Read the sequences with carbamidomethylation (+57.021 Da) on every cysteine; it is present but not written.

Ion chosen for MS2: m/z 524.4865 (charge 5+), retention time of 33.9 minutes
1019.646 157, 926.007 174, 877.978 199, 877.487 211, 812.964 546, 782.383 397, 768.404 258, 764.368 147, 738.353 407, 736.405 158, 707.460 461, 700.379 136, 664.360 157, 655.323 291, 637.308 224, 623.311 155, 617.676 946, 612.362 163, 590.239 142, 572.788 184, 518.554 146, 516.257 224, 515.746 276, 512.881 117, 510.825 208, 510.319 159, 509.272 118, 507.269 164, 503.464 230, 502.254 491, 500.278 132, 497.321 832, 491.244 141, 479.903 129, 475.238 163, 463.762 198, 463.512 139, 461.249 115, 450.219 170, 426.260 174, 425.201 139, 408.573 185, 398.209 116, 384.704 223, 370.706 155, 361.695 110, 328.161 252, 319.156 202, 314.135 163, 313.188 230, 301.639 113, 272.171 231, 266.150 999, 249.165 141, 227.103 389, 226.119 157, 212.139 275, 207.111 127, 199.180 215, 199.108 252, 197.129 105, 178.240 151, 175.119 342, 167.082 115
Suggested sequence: KGGHSSTLPESFENKPSKPIPKPR
Conf.: strong
Mods: none
Molecular formula: C116H188N34O35
Calculated monoisotopic mass: 2617.3976 Da
Precursor error: -0.6 ppm
Cleavages seen: 9 of 23
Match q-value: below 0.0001
Source protein: Ankyrin repeat and sterile alpha motif domain-containing protein 1B (Anks1b, Q8BIZ1)
Protein positions: 1193-1216
Protein's organism: Mus musculus
Fragment matches: y1 = 175.119 | b3-NH3 = 226.119 | y4(2+) = 249.165 | y2 = 272.171 | int(KPS) = 313.188 | int(PES) = 314.135 | b7-H2O(2+) = 319.156 | b7(2+) = 328.161 | b8(2+) = 384.704 | y4 = 497.321 | y9(2+) = 510.319 | y16(3+) = 617.676 | b7-H2O = 637.308 | b7 = 655.323 | y6 = 707.460 | b8 = 768.404 | y14(2+) = 812.964 | y15(2+) = 877.487 | y16(2+) = 926.007 | y9 = 1019.646

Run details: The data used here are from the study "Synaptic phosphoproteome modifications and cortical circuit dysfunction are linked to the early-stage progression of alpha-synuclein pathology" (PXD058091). Sample from Mus musculus. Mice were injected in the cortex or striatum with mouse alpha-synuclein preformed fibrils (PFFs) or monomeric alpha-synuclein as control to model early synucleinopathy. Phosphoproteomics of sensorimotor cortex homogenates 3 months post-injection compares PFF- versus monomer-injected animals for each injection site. The sample: strain: C57; material: sensorimotor cortex homogenate; treatment: alpha-synuclein preformed fibrils; time: 3 months post-injection; extract: phosphopeptide enrichment (PolyMAC). Protein digestion was performed with trypsin. Instrument used: Orbitrap Fusion Lumos. Fragmentation used: HCD.